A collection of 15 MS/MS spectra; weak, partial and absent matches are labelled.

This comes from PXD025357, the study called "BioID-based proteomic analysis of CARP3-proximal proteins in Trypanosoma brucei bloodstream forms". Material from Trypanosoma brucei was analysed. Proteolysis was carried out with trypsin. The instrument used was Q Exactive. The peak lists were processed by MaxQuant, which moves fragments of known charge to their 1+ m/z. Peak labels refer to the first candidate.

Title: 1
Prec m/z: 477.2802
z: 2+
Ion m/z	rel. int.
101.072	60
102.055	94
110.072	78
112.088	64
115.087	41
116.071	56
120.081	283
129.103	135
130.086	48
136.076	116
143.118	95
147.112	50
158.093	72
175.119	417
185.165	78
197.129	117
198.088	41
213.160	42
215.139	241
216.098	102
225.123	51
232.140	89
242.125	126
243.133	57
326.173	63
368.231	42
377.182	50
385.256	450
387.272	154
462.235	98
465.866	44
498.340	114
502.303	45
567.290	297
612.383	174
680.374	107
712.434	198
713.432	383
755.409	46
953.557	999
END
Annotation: 175.12: y1 +R, 387.27: y3 +LV, 502.30: y4 +D, 712.43: y6 +PL, 242.13: b2 +(fo)-GR, 567.29: b5 +PLD, 680.37: b6 +L, 158.09: y1-NH3, 953.56: precursor, 326.17: PLD internal, 112.09: immonium R-NH3
Putative IDs:
#1 (fo)-GRPLDLVR, 80%
Observed mass: 952.546 Da

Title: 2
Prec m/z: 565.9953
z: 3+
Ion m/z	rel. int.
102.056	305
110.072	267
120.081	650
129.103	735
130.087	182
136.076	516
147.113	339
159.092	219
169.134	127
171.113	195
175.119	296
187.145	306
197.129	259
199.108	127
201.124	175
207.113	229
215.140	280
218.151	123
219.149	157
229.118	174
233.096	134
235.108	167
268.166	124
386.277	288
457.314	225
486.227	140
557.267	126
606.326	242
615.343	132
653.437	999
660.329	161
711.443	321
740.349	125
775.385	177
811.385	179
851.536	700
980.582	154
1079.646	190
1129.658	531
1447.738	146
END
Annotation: 147.11: y1 +K, 386.28: y3 +PK(me), 457.31: y4 +A, 653.44: y6 +PV, 851.54: y8 +PT, 980.58: y9 +E, 1079.65: y10 +V, 215.14: b2 +LT, 129.10: y1-H2O, 130.09: y1-NH3, 197.13: b2-H2O, 268.17: b3-H2O, 187.15: a2, 102.06: immonium E
Putative IDs:
#1 LTATMVVEPTPVAPK(me)K, 90%
Calculated monoisotopic mass: 1694.9641 Da | Taxon: Trypanosoma brucei | Observed mass: 1694.964 Da

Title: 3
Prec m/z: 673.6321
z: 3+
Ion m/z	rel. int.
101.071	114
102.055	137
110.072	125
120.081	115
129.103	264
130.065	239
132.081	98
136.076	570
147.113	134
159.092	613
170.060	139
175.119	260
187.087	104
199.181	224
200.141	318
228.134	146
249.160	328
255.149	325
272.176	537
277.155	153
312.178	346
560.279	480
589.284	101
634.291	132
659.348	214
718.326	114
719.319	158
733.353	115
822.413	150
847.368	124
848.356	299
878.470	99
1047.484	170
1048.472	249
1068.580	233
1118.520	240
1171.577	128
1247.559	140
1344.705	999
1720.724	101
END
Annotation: 175.12: y1 +R, 312.18: y2 +H, 589.28: y4 +YN, 718.33: y5 +E, 847.37: y6 +E, 1047.48: y8 +SL, 1118.52: y9 +A, 1247.56: y10 +E, 272.18: a2, 101.07: immonium Q, 102.06: immonium E, 110.07: immonium H, 136.08: immonium Y, 159.09: immonium W
Putative IDs:
#1 WLN(deam)DNQEASLEEYNHR, 50%
#2 WLNDN(deam)QEASLEEYNHR, 30%
#3 WLNDNQ(deam)EASLEEYNHR, 15%
Taxon: Trypanosoma brucei | Observed mass: 2017.874 Da

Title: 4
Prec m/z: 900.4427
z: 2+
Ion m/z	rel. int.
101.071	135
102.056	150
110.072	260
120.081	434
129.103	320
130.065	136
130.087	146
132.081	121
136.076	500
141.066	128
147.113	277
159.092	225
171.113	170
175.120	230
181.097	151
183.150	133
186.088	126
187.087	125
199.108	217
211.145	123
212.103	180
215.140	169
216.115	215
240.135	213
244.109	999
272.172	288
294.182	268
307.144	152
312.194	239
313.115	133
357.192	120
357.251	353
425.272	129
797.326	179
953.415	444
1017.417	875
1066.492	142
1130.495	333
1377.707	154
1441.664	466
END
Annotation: 147.11: y1 +K, 307.14: y2 +C(cam), 797.33: y7, 1017.42: y9 +GY, 1130.50: y10 +I, 1441.66: y13 +PTL, 244.11: b2 +GW, 357.19: b3 +L, 129.10: y1-H2O, 130.09: y1-NH3, 953.42: y9-CH4SO, 216.12: a2, 171.11: IG internal, 181.10: PT-H2O internal, 183.15: LP-CO internal, 186.09: QG internal, 199.11: PT internal, 211.15: LP internal, 215.14: TL internal, 294.18: LPT-H2O internal, 312.19: LPT internal, 101.07: immonium Q, 136.08: immonium Y, 159.09: immonium W
Putative IDs:
#1 GWLPTLIGYSM(ox)QGAC(cam)K at M+2, 80%
Observed mass: 1798.871 Da (M+2 peak)

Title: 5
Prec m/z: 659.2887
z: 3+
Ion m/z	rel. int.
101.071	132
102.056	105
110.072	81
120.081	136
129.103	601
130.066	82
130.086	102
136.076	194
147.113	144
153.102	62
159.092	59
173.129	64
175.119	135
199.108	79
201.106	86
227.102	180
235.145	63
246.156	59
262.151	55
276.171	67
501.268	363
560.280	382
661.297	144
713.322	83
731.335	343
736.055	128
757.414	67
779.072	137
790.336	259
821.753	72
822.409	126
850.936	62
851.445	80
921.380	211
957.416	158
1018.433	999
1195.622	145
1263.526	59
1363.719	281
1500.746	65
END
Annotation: 147.11: y1 +K, 501.27: y5, 661.30: y6 +C(cam), 790.34: y7 +E, 921.38: y8 +M, 1018.43: y9 +P, 731.34: b6, 129.10: y1-H2O, 130.09: y1-NH3, 130.07: y2-NH3 2+, 713.32: b6-H2O, 199.11: EP-CO internal, 227.10: EP internal, 102.06: immonium E, 159.09: immonium W
Putative IDs:
#1 KWEGTEPEPMEC(cam)PGAEK at M+1, 90%
Calculated monoisotopic mass: 1973.8499 Da | Taxon: Trypanosoma brucei | Observed mass: 1974.844 Da (M+1 peak)

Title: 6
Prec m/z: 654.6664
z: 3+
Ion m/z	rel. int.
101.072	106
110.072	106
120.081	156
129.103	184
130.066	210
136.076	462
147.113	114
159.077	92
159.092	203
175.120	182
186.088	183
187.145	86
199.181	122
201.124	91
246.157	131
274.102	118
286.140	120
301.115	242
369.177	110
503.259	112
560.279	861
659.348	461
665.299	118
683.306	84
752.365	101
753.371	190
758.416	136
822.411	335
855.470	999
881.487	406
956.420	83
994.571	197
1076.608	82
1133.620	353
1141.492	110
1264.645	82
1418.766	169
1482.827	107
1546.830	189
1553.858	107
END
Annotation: 175.12: y1 +R, 1418.77: y13, 1546.83: y14 +Q, 159.08: b2 +TG, 274.10: b3 +D, 1482.83: y14-CH4SO, 1553.86: y15-CH4SO, 101.07: immonium Q
Putative IDs:
#1 TGDAAQIVIGAGIN(deam)M(ox)AMRR, 25%
#2 TGDAAQIVIGAGIN(deam)MAM(ox)RR, 15%
Observed mass: 1960.977 Da

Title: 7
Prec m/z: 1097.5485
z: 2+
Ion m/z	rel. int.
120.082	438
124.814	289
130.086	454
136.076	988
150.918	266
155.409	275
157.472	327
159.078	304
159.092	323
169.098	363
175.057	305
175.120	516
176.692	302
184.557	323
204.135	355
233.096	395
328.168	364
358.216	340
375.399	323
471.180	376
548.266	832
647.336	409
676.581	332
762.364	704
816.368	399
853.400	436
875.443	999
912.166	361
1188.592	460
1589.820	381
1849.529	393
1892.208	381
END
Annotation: 204.14: y2 +GK, 548.27: y5 +EQS, 647.34: y6 +V, 762.36: y7 +D, 875.44: y8 +L, 1188.59: y11 +EAL, 233.10: b2 +MT, 130.09: y1-NH3, 328.17: b3-H2O, 816.37: b9-H2O
Putative IDs:
#1 MTLSGN(deam)GTAAVEALLDVEQSGK at M+2, 80%
#2 MTLSGNGTAAVEALLDVEQSGK at M+3, 5%
Taxon: Trypanosoma brucei | Observed mass: 2193.082 Da (M+2 peak)

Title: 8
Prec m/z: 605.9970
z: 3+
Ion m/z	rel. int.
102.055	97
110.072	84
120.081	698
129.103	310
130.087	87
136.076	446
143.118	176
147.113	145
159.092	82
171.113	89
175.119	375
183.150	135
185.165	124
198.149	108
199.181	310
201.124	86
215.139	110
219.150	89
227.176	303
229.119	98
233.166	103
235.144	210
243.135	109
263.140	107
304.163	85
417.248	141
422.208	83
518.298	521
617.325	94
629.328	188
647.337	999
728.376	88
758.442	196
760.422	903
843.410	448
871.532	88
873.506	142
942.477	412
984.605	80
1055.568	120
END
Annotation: 175.12: y1 +R, 304.16: y2 +E, 417.25: y3 +I, 518.30: y4 +T, 647.34: y5 +E, 760.42: y6 +L, 873.51: y7 +L, 728.38: b6, 843.41: b7 +D, 422.21: b7 2+, 942.48: b8 +V, 1055.57: b9 +L, 629.33: y5-H2O, 199.18: LL-CO internal, 201.12: ID-CO internal, 215.14: TI internal, 227.18: LL internal, 229.12: ID internal, 243.14: EI internal, 102.06: immonium E
Putative IDs:
#1 VKEEEIDVLLETIER at M+1, 98%
Calculated monoisotopic mass: 1813.9673 Da | Taxon: Trypanosoma brucei | Observed mass: 1814.969 Da (M+1 peak)

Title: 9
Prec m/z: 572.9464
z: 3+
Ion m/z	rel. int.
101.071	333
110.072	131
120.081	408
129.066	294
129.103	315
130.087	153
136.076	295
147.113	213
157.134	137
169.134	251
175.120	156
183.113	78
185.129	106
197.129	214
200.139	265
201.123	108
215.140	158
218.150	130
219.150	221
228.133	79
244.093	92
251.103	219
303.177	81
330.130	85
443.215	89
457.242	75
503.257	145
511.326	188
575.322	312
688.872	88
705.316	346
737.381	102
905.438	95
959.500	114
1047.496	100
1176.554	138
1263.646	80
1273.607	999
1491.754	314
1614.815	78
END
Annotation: 147.11: y1 +K, 218.15: y2 +A, 575.32: y5 +PM(ox)I, 1047.50: y8 +H(cam)YD, 737.38: y12 2+, 129.07: b2 +AG, 244.09: b3 +D, 129.10: y1-H2O, 130.09: y1-NH3, 200.14: y2-H2O, 201.12: y2-NH3, 511.33: y5-CH4SO, 101.07: a2, 330.13: DDV internal, 443.22: DDVL internal, 110.07: immonium H, 136.08: immonium Y
Putative IDs:
#1 AGDDVLVH(cam)YDPM(ox)IAK, 35%
Observed mass: 1715.817 Da

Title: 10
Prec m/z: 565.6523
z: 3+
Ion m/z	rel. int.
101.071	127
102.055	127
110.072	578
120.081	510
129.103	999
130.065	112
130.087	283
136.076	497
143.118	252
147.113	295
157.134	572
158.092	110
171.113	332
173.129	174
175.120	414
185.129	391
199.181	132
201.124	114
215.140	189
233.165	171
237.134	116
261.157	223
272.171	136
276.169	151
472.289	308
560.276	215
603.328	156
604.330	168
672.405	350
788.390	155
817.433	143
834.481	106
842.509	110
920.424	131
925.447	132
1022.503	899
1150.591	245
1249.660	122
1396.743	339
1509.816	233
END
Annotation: 175.12: y1 +R, 276.17: y2 +T, 788.39: y7, 925.45: y8 +H, 1022.50: y9 +P, 1150.59: y10 +K, 1249.66: y11 +V, 1396.74: y12 +F, 1509.82: y13 +L, 185.13: b2 +AL, 158.09: y1-NH3, 157.13: a2, 472.29: FVKP internal, 102.06: immonium E, 110.07: immonium H, 120.08: immonium F
Putative IDs:
#1 ALLFVKPHANTPETR at M+1, 99%
Calculated monoisotopic mass: 1692.9311 Da | Taxon: Trypanosoma brucei | Observed mass: 1693.935 Da (M+1 peak)

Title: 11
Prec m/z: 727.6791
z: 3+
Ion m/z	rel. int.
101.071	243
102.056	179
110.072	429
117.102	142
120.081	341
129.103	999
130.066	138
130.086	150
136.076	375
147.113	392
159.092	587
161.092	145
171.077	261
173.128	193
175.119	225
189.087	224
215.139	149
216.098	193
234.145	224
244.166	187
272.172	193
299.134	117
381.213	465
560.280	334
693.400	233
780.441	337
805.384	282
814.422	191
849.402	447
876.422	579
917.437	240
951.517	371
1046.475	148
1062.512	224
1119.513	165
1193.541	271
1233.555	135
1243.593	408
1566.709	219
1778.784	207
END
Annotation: 147.11: y1 +K, 244.17: y2 +P, 849.40: y9, 805.38: b7, 876.42: b8 +A, 1062.51: b9 +W, 1119.51: b10 +G, 1233.56: b11 +N, 129.10: y1-H2O, 130.09: y1-NH3, 102.06: immonium E, 120.08: immonium F, 159.09: immonium W
Putative IDs:
#1 VRGESFEAWGNVN(deam)GTSSSAPK, 90%
Calculated monoisotopic mass: 2180.0134 Da | Taxon: Trypanosoma brucei | Observed mass: 2180.015 Da

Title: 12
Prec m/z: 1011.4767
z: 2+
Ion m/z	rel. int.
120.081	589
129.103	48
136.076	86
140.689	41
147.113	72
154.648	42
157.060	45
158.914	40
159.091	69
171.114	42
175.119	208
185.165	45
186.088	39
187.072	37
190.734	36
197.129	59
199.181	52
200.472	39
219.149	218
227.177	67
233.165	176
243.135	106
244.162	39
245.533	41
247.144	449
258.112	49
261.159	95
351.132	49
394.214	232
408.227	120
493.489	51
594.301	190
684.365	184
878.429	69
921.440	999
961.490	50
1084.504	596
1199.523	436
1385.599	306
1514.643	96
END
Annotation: 175.12: y1 +R, 594.30: y5, 921.44: y8 +PTE, 1084.50: y9 +Y, 1199.52: y10 +D, 1385.60: y11 +W, 1514.64: y12 +E, 247.14: b2 +VF, 394.21: b3 +F, 219.15: a2, 233.17: FL-CO internal, 243.14: LE internal, 261.16: FL internal, 408.23: FFL internal, 120.08: immonium F, 136.08: immonium Y, 159.09: immonium W
Putative IDs:
#1 VFFLEWDYPTETGNFR at M+1, 99%
Calculated monoisotopic mass: 2019.9367 Da | Taxon: Trypanosoma brucei | Observed mass: 2020.939 Da (M+1 peak)

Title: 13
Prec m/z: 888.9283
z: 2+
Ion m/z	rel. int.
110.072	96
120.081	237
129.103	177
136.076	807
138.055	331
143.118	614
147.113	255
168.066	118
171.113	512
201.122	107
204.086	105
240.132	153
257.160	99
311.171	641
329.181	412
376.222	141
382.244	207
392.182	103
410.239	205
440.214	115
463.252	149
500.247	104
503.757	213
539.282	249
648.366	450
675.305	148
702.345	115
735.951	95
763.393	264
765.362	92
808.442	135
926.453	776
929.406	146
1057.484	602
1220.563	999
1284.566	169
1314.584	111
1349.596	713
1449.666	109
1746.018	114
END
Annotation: 147.11: y1 +K, 376.22: y3 +TQ, 463.25: y4 +S, 648.37: y5 +K(cam), 763.39: y6 +D, 926.45: y7 +Y, 1057.48: y8 +M, 1220.56: y9 +Y, 1349.60: y10 +E, 675.31: y10 2+, 171.11: b2 +GL, 329.18: b4 +GT, 1314.58: b11, 129.10: y1-H2O, 257.16: y2-H2O, 311.17: b4-H2O, 410.24: b5-H2O, 539.28: b6-H2O, 702.35: b7-H2O, 143.12: a2, 201.12: TV internal, 392.18: VEY internal, 136.08: immonium Y
Putative IDs:
#1 GLGTVEYMYDK(cam)STQK, 75%
Observed mass: 1775.842 Da

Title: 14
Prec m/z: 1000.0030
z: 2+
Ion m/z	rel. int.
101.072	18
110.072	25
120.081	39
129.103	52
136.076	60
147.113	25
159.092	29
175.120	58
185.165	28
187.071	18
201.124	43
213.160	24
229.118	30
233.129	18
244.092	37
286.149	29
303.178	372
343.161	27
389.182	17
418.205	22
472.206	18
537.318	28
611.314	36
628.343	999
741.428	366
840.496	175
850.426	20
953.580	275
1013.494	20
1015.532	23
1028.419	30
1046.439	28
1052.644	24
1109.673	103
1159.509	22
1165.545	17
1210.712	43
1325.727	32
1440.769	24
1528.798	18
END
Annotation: 175.12: y1 +R, 303.18: y2 +Q, 418.21: y3 +D, 628.34: y5 +PL, 741.43: y6 +I, 840.50: y7 +V, 953.58: y8 +L, 1052.64: y9 +V, 1109.67: y10 +G, 1210.71: y11 +T, 1325.73: y12 +D, 1440.77: y13 +D, 229.12: b2 +DL, 343.16: b4 +GG, 472.21: b5 +E, 1046.44: b11, 1159.51: b12 +L, 286.15: y2-NH3, 611.31: y5-NH3, 1028.42: b11-H2O, 201.12: a2, 185.17: VL-CO internal, 187.07: GE internal, 213.16: VL internal, 244.09: DQ internal, 101.07: immonium Q
Putative IDs:
#1 DLGGESDDTGVLVIPLDQR, 99%
Calculated monoisotopic mass: 1997.9906 Da | Taxon: Trypanosoma brucei | Observed mass: 1997.991 Da | Termini: one end was not made by the enzyme

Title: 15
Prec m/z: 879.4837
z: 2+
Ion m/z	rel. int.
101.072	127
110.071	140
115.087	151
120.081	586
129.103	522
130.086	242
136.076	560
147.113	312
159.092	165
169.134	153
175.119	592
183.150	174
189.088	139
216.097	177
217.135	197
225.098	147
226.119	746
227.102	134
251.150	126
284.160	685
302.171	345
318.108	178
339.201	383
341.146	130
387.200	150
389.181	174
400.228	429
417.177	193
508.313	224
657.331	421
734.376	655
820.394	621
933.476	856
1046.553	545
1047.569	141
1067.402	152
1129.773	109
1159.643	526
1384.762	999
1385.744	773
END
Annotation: 175.12: y1 +R, 400.23: y3 +PQ, 657.33: y5 +QE, 820.39: y6 +Y, 933.48: y7 +L, 1046.55: y8 +L, 1159.64: y9 +L, 1384.76: y11 +PQ, 189.09: b2 +TS, 302.17: b3 +L, 284.16: b3-H2O, 226.12: PQ internal, 227.10: EP internal, 339.20: PQL internal, 101.07: immonium Q, 136.08: immonium Y
Putative IDs:
#1 TSLAPQLLLYQEPQR at M+1, 99%
Calculated monoisotopic mass: 1755.9519 Da | Taxon: Trypanosoma brucei | Observed mass: 1756.953 Da (M+1 peak)